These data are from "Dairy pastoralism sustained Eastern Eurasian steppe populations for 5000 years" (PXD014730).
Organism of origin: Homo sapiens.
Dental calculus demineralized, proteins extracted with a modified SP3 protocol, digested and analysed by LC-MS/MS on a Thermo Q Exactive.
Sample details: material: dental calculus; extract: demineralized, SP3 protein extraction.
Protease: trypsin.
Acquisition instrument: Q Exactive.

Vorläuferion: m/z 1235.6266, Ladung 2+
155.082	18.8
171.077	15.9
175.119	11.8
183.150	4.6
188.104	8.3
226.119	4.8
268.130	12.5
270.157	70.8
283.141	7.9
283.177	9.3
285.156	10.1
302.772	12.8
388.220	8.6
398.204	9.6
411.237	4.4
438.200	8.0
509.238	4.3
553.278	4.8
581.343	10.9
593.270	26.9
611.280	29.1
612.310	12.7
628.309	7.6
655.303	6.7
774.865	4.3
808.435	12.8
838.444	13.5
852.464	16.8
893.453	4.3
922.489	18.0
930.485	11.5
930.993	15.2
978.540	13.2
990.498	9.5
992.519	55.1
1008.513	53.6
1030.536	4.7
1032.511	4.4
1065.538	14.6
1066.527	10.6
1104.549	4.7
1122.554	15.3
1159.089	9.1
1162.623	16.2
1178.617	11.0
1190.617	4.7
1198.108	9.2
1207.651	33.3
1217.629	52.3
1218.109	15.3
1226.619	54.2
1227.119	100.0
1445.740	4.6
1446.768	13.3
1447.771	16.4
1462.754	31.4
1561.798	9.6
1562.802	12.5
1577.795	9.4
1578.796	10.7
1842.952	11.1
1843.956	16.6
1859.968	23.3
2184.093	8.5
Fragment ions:
175.119  y1
628.309  y6
838.444  y8
1008.513  y10
1178.617  y12
1577.795  y16
1859.968  y19
930.485  y19²⁺
155.082  b2
268.130  b3
611.280  b8
893.453  b11
1842.952  b21
270.157  y2-H2O
1445.740  y15-NH3
1198.108  y26-H2O²⁺
593.270  b8-H2O
1226.619  precursor-H2O²⁺
1227.119  precursor-NH3²⁺
171.077  internal P(ox)G
226.119  internal GAP
283.141  internal GAPG
283.177  internal PGK
285.156  internal GLN
398.204  internal PGKD
930.993  y19²⁺ 13C
1578.796  y16 13C
1843.956  b21 13C
Sequences that fit:
- GPP(ox)GSAGAPGKDGLNGLP(ox)GPIGP(ox)P(ox)GP(ox)R - 10%
- GPP(ox)GSAGAPGKDGLNGLP(ox)GP(ox)IGPP(ox)GP(ox)R - 10%
- GPP(ox)GSAGAPGKDGLNGLP(ox)GP(ox)IGP(ox)P(ox)GPR - 10%
- anything else - 70%